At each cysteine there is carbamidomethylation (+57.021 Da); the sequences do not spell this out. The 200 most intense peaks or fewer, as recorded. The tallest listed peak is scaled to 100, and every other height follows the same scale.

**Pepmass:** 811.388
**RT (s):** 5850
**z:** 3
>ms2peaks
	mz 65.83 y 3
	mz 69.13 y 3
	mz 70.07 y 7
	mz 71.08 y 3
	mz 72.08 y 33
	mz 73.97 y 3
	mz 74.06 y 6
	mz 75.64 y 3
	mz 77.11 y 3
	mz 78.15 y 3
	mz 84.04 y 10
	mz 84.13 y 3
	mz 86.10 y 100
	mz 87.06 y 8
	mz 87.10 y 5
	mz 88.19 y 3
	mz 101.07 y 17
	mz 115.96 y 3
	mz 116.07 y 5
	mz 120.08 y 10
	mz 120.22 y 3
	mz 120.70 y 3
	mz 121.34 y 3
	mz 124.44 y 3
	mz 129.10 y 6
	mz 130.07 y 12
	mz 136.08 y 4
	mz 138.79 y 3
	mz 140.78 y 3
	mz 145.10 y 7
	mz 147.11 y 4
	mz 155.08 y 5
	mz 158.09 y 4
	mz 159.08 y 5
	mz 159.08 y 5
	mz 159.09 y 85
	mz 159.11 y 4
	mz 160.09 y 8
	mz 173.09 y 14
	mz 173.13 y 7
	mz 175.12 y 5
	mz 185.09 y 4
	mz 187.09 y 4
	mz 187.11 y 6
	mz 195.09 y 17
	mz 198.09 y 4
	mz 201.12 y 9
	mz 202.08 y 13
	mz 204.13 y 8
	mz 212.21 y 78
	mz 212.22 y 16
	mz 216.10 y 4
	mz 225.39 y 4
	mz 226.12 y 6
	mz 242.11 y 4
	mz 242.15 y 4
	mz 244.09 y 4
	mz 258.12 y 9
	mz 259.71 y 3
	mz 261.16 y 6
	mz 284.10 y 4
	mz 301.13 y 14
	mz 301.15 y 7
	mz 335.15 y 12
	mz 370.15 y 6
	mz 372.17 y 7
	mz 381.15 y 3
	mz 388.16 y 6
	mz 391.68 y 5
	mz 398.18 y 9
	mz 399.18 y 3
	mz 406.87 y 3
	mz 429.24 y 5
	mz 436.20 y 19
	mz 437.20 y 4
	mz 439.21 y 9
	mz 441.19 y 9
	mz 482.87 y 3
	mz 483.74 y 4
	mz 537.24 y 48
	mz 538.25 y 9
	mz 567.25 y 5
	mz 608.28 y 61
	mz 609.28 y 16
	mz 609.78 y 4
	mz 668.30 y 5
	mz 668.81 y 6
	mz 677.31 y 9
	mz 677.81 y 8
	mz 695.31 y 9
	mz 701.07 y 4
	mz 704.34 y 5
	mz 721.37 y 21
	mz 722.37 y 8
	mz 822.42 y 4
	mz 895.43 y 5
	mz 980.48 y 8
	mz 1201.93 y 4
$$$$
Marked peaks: 175.12 = y1, 335.15 = y2, 436.20 = y3, 537.24 = y4, 608.28 = y5, 721.37 = y6, 822.42 = y7, 980.48 = y9, 195.09 = b2, 567.25 = b6, 695.31 = b7, 391.68 = b8 2+, 895.43 = b9, 483.74 = b10 2+, 677.31 = b13 2+, 158.09 = y1-NH3, 704.34 = y6-NH3, 439.21 = b9-H2O 2+, 668.30 = b13-H2O 2+, 668.81 = b13-NH3 2+, 145.10 = int(AT-CO), 155.08 = int(AT-H2O), 159.08 = int(GT), 159.11 = int(SV-CO), 173.09 = int(AT), 173.13 = int(SI-CO), 187.11 = int(SV), 198.09 = int(QS-H2O), 201.12 = int(SI), 202.08 = int(NS), 216.10 = int(QS), 242.15 = int(IQ), 258.12 = int(AW), 301.13 = int(WN), 301.15 = int(NSV), 370.15 = int(WNS-H2O), 372.17 = int(AWN), 388.16 = int(WNS), 72.08 = imm V, 74.06 = imm T, 84.04 = imm Q-NH3, 86.10 = imm L/I, 87.06 = imm N, 101.07 = imm Q, 159.09 = imm W, 87.10 = imm L/I iso1, 160.09 = imm W iso1, 437.20 = y3 iso1, 538.25 = y4 iso1, 609.28 = y5 iso1, 677.81 = b13 2+ iso1, 722.37 = y6 iso1
Candidate: GHGDSIQSIAWNSVGTTLATTCR
Match confidence: good, 90%
Formula: C101H162N32O36S; Matched intensity: 71%; Bonds covered: 15 of 22; Protein match: Coronin (CNAG_05301, J9VJD9); Species: Cryptococcus neoformans; Observed mass: 2431.142 Da; Order not shown by the fragments: G1-H2, G3-I6, W11-S13, G15-T16

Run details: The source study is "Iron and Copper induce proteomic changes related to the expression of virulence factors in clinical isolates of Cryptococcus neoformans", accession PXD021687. The sample derives from Cryptococcus neoformans VNI. Experimental condition: strain: clinical isolate 2807 (VNI); material: cytoplasmic protein extract of yeast cells; medium: minimal medium. Peptides were generated by digestion with trypsin. For these measurements the instrument was Q Exactive HF.